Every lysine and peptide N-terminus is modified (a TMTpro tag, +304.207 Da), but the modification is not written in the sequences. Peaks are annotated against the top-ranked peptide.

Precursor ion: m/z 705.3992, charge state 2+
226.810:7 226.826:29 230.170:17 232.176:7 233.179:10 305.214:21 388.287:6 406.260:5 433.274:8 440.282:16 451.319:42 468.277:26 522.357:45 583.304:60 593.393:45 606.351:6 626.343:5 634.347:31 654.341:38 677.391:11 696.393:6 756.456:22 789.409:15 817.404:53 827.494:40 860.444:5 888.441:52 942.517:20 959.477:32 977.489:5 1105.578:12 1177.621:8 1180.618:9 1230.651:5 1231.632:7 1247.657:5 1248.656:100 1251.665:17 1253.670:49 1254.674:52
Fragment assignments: 451.319 y1, 522.357 y2, 593.393 y3, 756.456 y4, 827.494 y5, 942.517 y6, 468.277 b1, 583.304 b2, 654.341 b3, 817.404 b4, 888.441 b5, 959.477 b6, 440.282 a1, 626.343 a3, 789.409 a4, 860.444 a5, 696.393 precursor-H2O++, 305.214 intact tag
Call: YDAYAAK
Reliability: 0.99
Elemental formula: C53[13C]14H102N10[15N]4O18
Precursor mass error: -0.6 ppm
Bond coverage: 6 of 6
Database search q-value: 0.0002
Neutral mass: 1408.784 Da

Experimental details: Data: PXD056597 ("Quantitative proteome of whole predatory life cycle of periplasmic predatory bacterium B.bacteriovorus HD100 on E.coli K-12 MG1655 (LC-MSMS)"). Material from Bdellovibrio bacteriovorus HD100 was analysed. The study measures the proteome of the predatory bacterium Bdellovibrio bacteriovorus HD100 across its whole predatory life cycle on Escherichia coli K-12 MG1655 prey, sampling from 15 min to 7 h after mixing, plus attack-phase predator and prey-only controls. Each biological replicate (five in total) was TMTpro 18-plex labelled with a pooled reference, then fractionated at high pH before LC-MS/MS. The sample: strain: HD100 and K-12 MG1655; material: cell pellet; genotype: wild type; medium: Ca/HEPES buffer. The enzyme used for digestion was trypsin. MS instrument: Orbitrap Fusion Lumos.